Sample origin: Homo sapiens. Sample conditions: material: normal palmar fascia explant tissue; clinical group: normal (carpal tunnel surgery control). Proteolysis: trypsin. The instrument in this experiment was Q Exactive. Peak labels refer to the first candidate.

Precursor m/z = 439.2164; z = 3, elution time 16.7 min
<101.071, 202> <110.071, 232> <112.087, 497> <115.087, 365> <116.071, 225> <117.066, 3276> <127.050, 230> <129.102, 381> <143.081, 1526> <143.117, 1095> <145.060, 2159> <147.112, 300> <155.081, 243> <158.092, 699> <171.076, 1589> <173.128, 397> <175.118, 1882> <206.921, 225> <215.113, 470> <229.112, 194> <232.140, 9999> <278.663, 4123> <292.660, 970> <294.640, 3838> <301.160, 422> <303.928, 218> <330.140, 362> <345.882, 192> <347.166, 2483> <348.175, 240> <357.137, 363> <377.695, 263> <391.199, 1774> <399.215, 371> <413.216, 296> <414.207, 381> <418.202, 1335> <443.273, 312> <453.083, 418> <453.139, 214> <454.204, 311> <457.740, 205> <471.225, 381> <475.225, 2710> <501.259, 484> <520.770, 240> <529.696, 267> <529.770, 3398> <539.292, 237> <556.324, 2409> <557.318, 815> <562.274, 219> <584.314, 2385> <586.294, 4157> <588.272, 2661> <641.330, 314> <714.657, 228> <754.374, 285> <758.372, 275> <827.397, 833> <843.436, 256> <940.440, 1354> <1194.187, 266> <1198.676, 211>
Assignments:
175.118: y1
232.140: y2
347.166: y3
418.202: y4
475.225: y5
588.272: y6
294.640: y6++
758.372: y8
457.740: y9++
501.259: y10++
529.770: y11++
586.294: y12++
391.199: y12+++
145.060: b2
158.092: y1-NH3
215.113: y2-NH3
330.140: y3-NH3
229.112: y5-H2O++
127.050: b2-H2O
117.066: a2
143.081: internal-P(ox)G-CO
171.076: internal-P(ox)G
301.160: internal-GSR
357.137: internal-P(ox)GAD
414.207: internal-P(ox)GSR
584.314: internal-P(ox)GSRGL
112.087: imm. R-NH3
Potential peptides:
#1 GSP(ox)GSRGLP(ox)GADGR, probability 75%